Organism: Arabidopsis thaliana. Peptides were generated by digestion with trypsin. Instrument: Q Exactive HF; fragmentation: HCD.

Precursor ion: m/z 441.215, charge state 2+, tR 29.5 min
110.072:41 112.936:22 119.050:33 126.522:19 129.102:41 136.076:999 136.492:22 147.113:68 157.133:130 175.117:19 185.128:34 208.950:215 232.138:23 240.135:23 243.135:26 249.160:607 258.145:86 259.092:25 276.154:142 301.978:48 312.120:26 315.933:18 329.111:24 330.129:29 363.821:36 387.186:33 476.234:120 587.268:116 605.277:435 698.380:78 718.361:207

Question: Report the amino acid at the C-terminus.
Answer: K (lysine).

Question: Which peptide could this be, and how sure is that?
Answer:
- YLEAEEK	99%

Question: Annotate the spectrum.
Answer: 136.076 = imm Y; 249.160 = a2; 605.277 = y5; 718.361 = y6; 276.154 = y2; 476.234 = y4; 587.268 = y5-H2O; 258.145 = y2-H2O; 147.113 = y1; 129.102 = y1-H2O; 387.186 = y3-H2O; 330.129 = internal EAE; 243.135 = internal LE; 312.120 = internal EAE-H2O; 259.092 = internal EE